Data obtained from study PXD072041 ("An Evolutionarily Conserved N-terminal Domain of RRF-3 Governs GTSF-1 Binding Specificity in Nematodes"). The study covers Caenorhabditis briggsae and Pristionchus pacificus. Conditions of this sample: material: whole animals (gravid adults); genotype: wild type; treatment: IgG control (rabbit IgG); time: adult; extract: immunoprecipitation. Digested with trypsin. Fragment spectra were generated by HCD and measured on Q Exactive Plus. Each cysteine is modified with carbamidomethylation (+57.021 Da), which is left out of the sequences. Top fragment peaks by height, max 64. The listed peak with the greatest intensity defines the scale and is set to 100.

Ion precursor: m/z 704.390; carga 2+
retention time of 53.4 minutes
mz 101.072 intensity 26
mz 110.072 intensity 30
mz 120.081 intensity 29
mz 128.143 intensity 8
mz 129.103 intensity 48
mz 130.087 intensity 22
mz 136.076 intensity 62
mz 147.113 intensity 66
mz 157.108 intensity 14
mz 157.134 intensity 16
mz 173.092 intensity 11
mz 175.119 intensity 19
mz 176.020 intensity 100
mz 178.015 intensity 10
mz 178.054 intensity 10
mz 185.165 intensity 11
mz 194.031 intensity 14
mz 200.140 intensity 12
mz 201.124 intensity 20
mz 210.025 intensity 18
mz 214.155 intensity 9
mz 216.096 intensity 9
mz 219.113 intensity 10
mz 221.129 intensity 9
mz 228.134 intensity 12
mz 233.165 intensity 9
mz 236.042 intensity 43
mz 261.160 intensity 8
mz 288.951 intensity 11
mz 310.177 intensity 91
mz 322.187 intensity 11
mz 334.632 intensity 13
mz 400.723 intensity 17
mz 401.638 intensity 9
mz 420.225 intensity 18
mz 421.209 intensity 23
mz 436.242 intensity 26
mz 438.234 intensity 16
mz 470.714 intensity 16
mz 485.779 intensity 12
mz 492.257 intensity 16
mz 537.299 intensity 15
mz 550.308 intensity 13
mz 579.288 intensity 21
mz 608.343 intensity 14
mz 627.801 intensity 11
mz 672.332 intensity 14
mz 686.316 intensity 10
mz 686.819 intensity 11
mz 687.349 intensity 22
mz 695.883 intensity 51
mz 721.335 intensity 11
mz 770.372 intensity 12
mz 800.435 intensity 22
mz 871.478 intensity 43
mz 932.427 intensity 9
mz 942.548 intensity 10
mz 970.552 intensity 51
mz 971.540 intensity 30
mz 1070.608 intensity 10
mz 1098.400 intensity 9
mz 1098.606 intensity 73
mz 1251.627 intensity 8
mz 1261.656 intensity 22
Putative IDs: {"RPVGNYLAVQYK": 0.99}
Modifications: none | Theoretical neutral mass: 1406.7670 Da | Explained intensity: 55% | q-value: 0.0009 | Protein's organism: Pristionchus pacificus | Neutral mass: 1406.765 Da | Residues the ladder does not order: R1-Y6
Peak identities: imm(Q) = 101.072; y1-H2O = 129.103; y1-NH3 = 130.087; imm(Y) = 136.076; y1 = 147.113; int(VQ-CO) = 200.140; int(VQ) = 228.134; y2 = 310.177; b7²⁺ = 400.723; y3-H2O = 420.225; y3-NH3 = 421.209; b8²⁺ = 436.242; y3 = 438.234; b9²⁺ = 485.779; y4 = 537.299; y5 = 608.343; b6 = 687.349; precursor-NH3²⁺ = 695.883; b7 = 800.435; b8 = 871.478; a9 = 942.548; b9 = 970.552; a10 = 1070.608; b10 = 1098.606; b11 = 1261.656